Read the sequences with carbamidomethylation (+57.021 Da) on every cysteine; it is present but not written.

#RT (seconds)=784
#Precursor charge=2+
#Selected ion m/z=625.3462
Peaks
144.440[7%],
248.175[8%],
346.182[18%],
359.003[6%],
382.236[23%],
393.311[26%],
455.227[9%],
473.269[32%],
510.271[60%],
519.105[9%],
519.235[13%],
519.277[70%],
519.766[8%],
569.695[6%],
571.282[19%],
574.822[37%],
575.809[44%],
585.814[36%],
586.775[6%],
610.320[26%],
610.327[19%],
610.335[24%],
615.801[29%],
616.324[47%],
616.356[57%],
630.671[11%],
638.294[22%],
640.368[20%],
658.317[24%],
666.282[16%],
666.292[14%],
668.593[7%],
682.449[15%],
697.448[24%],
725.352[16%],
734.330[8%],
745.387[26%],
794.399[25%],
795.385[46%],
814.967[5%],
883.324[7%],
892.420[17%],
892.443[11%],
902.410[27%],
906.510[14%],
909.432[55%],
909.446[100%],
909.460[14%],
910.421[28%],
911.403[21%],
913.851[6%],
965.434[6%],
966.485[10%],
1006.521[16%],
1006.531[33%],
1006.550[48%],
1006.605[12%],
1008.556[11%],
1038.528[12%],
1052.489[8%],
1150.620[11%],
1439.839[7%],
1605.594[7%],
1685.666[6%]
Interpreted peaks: y4 at 473.269 | y5 +H at 610.327 | y6 +D at 725.352 | y8 +PS at 909.446 | y8 2+ at 455.227 | y9 2+ +K at 519.277 | y10 +I at 1150.620 | y10 2+ at 575.809 | b6 at 640.368 | b9 +HQT at 1006.531 | y8-NH3 at 892.420 | y9-H2O 2+ at 510.271 | int(PSDHQT) at 666.282
Call: VIKPSDHQTPK
Confidence: very high, 99%
Mods: none
Formula: C55H92N16O17
Theoretical neutral mass: 1248.6826 Da
Error: -3.8 ppm
Matched intensity: 32%
Backbone bonds with an ion: 7 of 10
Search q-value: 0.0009
Observed mass: 1248.678 Da

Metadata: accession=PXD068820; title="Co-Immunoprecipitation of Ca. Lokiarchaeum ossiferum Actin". Taxon: Candidatus Lokiarchaeum ossiferum. Enzyme: trypsin. Recorded on timsTOF HT.